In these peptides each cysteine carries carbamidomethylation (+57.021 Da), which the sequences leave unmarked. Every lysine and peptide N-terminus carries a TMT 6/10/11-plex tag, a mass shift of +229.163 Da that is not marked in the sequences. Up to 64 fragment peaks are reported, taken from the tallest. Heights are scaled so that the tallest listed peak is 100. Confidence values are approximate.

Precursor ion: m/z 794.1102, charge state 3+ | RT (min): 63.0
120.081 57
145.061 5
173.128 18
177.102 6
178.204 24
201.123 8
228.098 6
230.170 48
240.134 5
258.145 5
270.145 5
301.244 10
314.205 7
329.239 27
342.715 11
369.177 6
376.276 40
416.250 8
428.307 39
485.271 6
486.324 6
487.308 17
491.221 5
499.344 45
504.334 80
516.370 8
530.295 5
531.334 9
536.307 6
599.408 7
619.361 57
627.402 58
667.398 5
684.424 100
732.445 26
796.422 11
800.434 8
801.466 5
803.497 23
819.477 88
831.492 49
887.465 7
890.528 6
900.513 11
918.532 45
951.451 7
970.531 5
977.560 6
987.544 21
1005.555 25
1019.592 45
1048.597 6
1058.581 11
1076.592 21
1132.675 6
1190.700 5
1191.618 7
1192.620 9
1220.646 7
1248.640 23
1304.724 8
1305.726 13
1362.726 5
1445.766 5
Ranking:
  VVAQGFSSAN(+0.98)GITVSLDQK (confidence 98%)
Modified residues: deamidation on N10
Mass error: +1.5 ppm
Intensity explained: 86%
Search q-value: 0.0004
From protein: Serum paraoxonase/lactonase 3 (Pon3, Q62087)
Position in protein: 214-232
Protein's organism: Mus musculus
Precursor neutral mass: 2379.309 Da
Residues the ladder does not order: T13-V14
Ion assignments:
ion	m/z
imm(F)	120.081
internal TV-CO	173.128
internal TV	201.123
cleaved tag	230.170
a1	301.244
internal ITV	314.205
b1	329.239
y1	376.276
b2	428.307
y2-H2O	486.324
y2-NH3	487.308
b3	499.344
y2	504.334
a4	599.408
y3	619.361
b4	627.402
b5-NH3	667.398
b5	684.424
y4	732.445
y5-H2O	801.466
a6	803.497
y5	819.477
b6	831.492
a7	890.528
b7-H2O	900.513
b7	918.532
a8	977.560
b8-H2O	987.544
b8	1005.555
y7	1019.592
a9	1048.597
b9-H2O	1058.581
b9	1076.592
y8	1132.675
b10	1191.618
b10 M+1	1192.620
a11	1220.646
b11	1248.640
y10	1304.724
y10 M+1	1305.726

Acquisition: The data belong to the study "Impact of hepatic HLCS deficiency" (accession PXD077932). The biological source of the sample is Mus musculus. Sample details: run type: fraction series; material: liver; genotype: Hlcs floxed; time: 24 h fasted; tmt mix: eGFP-injected control and iCre-injected Hlcs liver knockout; fraction: 7. Proteolysis: trypsin. Spectra were recorded on Orbitrap Fusion Lumos using HCD fragmentation.